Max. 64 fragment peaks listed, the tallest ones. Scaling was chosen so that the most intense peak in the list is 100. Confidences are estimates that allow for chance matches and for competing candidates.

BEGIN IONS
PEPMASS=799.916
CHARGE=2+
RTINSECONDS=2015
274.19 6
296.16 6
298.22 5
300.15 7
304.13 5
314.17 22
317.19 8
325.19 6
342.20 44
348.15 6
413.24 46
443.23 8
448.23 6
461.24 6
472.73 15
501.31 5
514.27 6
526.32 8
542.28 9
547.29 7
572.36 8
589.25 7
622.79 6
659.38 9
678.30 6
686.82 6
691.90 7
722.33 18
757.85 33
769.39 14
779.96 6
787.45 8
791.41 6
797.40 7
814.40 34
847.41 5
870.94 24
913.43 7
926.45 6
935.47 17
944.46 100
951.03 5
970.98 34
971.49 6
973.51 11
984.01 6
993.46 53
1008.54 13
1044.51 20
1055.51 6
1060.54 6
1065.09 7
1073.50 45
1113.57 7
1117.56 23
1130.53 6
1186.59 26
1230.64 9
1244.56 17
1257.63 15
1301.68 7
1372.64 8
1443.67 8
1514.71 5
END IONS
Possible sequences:
1. DLLAIEPGNLDC[Carbamidomethyl]LR: 90%
Modified residues: carbamidomethylation on C12
Elemental formula: C68H115N19O23S
Calculated mass: 1597.8134 Da
Intensity explained: 39%
Bonds covered: 6 of 13
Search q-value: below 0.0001
Protein match: Adventurous gliding motility protein AgmK (agmK, Q1D2V1)
Residues the ladder does not order: D1-L3, G8-D11, C12-R14
Fragment assignments:
* 448.23 = y3 +C[Carbamidomethyl]LR
* 847.41 = y7
* 944.46 = y8 +P
* 472.73 = y8²⁺
* 1073.50 = y9 +E
* 1186.59 = y10 +I
* 1257.63 = y11 +A
* 342.20 = b3 +DLL
* 413.24 = b4 +A
* 526.32 = b5 +I
* 926.45 = y8-H2O
* 791.41 = p-NH3²⁺
* 296.16 = internal AIE-H2O
* 314.17 = internal AIE

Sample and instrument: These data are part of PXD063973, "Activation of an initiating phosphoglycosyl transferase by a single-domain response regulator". The origin of the sample is Myxococcus xanthus DK 1622. Sample conditions: strain: DK1622 background; material: cells. Proteolytic enzyme: trypsin. Precursors were fragmented using HCD; instrument: Orbitrap Exploris 480.